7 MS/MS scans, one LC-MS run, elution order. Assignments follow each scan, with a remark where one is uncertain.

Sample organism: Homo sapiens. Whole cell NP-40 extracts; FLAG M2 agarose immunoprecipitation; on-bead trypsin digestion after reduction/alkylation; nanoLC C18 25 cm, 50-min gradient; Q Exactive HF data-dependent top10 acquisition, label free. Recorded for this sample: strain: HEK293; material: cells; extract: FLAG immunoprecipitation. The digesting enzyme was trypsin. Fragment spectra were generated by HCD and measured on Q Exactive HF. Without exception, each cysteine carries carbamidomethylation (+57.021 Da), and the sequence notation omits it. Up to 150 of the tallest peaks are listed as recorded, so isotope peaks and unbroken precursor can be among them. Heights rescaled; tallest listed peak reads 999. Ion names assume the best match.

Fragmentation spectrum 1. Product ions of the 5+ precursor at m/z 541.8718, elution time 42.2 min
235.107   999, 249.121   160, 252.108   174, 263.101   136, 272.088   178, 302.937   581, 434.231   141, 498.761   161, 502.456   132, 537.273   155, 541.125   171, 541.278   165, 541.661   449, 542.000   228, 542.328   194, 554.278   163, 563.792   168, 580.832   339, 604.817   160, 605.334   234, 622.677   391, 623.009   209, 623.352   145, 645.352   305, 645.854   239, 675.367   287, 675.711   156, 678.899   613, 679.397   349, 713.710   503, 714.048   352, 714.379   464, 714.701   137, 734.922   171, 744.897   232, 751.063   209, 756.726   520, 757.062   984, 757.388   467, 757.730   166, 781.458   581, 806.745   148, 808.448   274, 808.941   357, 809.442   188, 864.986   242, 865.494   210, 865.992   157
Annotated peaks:
| m/z | ion |
|---|---|
| 781.458 | y7 |
| 580.832 | y10++ +HNK |
| 678.899 | y12++ +PV |
| 808.448 | y14++ +MQ |
| 864.986 | y15++ +L |
| 622.677 | y16+++ +H |
| 675.367 | y18+++ +SA |
| 713.710 | y19+++ +D |
| 756.726 | y20+++ +E |
| 272.088 | b3-H2O |
| 623.009 | y16+++ isotope |
| 679.397 | y12++ isotope |
| 714.048 | y19+++ isotope |
| 714.379 | y19+++ 2nd isotope |
| 757.062 | y20+++ isotope |
| 865.494 | y15++ isotope |
| 865.992 | y15++ 2nd isotope |
Leading candidate: SSDFEDSAHLMQPVHNKPVKQGPR with an M+1 precursor, probability 0.90
Order taken from the database: S1-F4, S7-A8, M11-Q12, P13-V14, H15-K17, P18-R24

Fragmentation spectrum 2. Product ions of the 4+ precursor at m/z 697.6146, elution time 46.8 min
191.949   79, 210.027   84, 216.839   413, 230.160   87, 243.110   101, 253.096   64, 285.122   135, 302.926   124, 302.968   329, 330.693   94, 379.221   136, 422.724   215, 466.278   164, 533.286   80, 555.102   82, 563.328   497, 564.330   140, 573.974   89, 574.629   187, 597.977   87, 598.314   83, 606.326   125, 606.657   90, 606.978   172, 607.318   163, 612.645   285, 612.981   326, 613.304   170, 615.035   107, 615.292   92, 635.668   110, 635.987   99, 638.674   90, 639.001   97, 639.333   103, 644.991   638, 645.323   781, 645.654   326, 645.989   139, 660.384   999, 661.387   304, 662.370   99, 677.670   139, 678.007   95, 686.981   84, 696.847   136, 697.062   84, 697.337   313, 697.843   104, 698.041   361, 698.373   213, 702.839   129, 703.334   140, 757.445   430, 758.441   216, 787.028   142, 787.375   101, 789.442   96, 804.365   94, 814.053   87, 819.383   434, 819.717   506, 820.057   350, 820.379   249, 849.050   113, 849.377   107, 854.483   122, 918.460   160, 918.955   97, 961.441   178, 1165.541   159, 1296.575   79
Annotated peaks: no assignments
Leading candidate: no confident match

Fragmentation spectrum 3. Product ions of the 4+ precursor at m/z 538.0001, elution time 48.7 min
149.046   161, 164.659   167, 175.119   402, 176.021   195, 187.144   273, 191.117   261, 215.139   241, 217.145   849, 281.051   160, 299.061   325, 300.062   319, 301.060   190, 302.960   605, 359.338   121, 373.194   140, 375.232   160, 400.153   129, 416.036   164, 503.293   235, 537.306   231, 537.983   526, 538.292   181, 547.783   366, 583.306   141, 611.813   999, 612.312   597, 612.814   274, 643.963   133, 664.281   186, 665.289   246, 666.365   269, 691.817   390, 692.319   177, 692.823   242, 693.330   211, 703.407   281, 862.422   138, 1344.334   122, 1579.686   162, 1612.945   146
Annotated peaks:
| m/z | ion |
|---|---|
| 175.119 | y1 +R |
| 375.232 | y3 +SL |
| 547.783 | y9++ |
| 583.306 | y10++ +A |
| 611.813 | y11++ +G |
| 691.817 | y12++ +C |
| 664.281 | b5 |
| 191.117 | a2 |
| 612.312 | y11++ isotope |
| 612.814 | y11++ 2nd isotope |
| 665.289 | b5 isotope |
| 692.319 | y12++ isotope |
| 692.823 | y12++ 2nd isotope |
| 693.330 | y12++ 3rd isotope |
Leading candidate: AFRCETCGASFVRDDSLR with an M+2 precursor, probability 0.90
Order taken from the database: A1-E5, S10-D15, S16-L17

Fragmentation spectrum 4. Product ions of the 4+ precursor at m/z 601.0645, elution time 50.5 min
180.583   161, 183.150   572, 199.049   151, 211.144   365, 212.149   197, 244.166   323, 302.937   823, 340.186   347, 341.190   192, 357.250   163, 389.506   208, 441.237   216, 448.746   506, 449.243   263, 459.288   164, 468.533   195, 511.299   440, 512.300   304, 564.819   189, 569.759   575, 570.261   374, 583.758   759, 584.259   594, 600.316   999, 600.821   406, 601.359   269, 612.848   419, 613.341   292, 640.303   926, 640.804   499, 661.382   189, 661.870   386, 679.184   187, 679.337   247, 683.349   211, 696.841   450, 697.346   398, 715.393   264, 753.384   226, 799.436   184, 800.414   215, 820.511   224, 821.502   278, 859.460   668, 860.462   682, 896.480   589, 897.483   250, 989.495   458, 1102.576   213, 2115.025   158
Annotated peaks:
| m/z | ion |
|---|---|
| 244.166 | y2 +PK |
| 799.436 | y7 |
| 896.480 | y8 +P |
| 448.746 | y8++ |
| 583.758 | b11++ |
| 389.506 | b11+++ |
| 640.303 | b12++ +L |
| 696.841 | b13++ +L |
| 753.384 | b14++ +L |
| 584.259 | b11++ isotope |
| 640.804 | b12++ isotope |
| 697.346 | b13++ isotope |
| 897.483 | y8 isotope |
Leading candidate: SSRGN(deam)GHFQGHLLLPGEQIQPK, probability 0.70 / SSRGNGHFQ(deam)GHLLLPGEQIQPK, probability 0.10

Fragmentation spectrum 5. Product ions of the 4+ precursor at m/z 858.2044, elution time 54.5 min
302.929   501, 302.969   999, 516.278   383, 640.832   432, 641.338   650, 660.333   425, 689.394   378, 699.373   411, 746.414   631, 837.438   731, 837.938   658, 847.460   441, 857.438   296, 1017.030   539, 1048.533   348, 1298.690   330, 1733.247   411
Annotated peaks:
| m/z | ion |
|---|---|
| 689.394 | y7 |
| 746.414 | y8 +G |
| 847.460 | y9 +T |
| 516.278 | y11++ +PS |
| 837.438 | y18++ |
| 699.373 | b16++ |
| 640.832 | b15-H2O++ |
| 641.338 | b15-H2O++ isotope |
| 837.938 | y18++ isotope |
Leading candidate: AGLGTGGQKVN(deam)GASVVMVQPSKTATGPSTGGGTVISR with an M+1 precursor, probability 0.45 / AGLGTGGQKVNGASVVMVQPSKTATGPSTGGGTVISR with an M+2 precursor, probability 0.10

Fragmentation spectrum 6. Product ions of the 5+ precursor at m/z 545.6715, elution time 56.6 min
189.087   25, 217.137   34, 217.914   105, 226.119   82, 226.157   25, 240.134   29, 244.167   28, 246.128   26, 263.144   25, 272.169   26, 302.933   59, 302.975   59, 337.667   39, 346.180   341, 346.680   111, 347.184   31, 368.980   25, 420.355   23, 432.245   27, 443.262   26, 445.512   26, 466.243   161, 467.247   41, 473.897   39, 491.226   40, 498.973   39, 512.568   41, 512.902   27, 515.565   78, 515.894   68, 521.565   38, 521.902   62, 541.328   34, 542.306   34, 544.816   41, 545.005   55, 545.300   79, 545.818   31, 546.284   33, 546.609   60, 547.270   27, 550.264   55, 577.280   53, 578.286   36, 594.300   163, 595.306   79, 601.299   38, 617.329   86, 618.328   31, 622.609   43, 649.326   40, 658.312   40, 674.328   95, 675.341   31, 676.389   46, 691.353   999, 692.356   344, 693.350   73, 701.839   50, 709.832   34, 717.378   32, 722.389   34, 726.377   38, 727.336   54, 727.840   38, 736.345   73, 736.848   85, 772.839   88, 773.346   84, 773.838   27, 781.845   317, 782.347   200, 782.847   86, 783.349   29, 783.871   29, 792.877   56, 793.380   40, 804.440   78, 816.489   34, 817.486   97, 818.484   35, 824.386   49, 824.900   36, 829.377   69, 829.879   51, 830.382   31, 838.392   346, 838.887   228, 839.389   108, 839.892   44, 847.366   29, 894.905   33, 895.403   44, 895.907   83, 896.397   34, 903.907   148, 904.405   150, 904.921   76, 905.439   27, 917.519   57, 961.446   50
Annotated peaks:
| m/z | ion |
|---|---|
| 466.243 | y3 +YQR |
| 594.300 | y4 +Q |
| 691.353 | y5 +P |
| 346.180 | y5++ |
| 804.440 | y6 +L |
| 917.519 | y7 +I |
| 658.312 | b10++ |
| 701.839 | b11++ +S |
| 781.845 | b12++ +C |
| 521.565 | b12+++ |
| 838.392 | b13++ +I |
| 903.907 | b14++ +M |
| 577.280 | y4-NH3 |
| 674.328 | y5-NH3 |
| 337.667 | y5-NH3++ |
| 240.134 | b2-H2O |
| 772.839 | b12-H2O++ |
| 829.377 | b13-H2O++ |
| 894.905 | b14-H2O++ |
| 895.403 | b14-NH3++ |
| 226.119 | internal-PQ |
| 346.680 | y5++ isotope |
| 347.184 | y5++ 2nd isotope |
| 467.247 | y3 isotope |
| 521.902 | b12+++ isotope |
| 578.286 | y4-NH3 isotope |
| 595.306 | y4 isotope |
| 692.356 | y5 isotope |
| 773.346 | b12-H2O++ isotope |
| 782.347 | b12++ isotope |
| 782.847 | b12++ 2nd isotope |
| 783.349 | b12++ 3rd isotope |
| 829.879 | b13-H2O++ isotope |
| 830.382 | b13-H2O++ 2nd isotope |
| 838.887 | b13++ isotope |
| 839.389 | b13++ 2nd isotope |
| 839.892 | b13++ 3rd isotope |
| 895.907 | b14-NH3++ isotope |
| 904.405 | b14++ isotope |
Leading candidate: EKHCQQKYNVSCIMILPQYQR with an M+1 precursor, probability 0.90
Order taken from the database: E1-V10, Y19-R21

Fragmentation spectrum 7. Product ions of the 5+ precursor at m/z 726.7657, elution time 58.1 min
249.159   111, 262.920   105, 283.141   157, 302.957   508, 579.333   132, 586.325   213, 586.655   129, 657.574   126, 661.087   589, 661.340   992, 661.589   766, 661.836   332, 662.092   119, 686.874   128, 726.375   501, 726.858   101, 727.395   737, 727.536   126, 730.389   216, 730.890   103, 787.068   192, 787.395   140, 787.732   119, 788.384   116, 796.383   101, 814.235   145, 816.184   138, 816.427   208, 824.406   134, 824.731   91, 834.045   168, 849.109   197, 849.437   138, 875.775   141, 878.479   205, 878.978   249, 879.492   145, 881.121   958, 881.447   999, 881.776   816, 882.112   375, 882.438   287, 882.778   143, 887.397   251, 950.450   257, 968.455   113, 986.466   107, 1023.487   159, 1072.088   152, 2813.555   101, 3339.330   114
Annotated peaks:
| m/z | ion |
|---|---|
| 579.333 | y5 |
| 878.479 | y8 +DLA |
| 686.874 | y13++ |
| 730.389 | y14++ +S |
| 787.068 | y23+++ |
| 881.121 | y26+++ +PGQ |
| 887.397 | b10 |
| 986.466 | b11 +V |
| 968.455 | b11-H2O |
| 283.141 | internal-PGQ |
| 730.890 | y14++ isotope |
| 881.447 | y26+++ isotope |
| 881.776 | y26+++ 2nd isotope |
| 882.112 | y26+++ 3rd isotope |
Leading candidate: AGLSLSEGDGVPGQGCSEGLPAKSPGRSPDLAPHLGR with an M+3 precursor, probability 0.55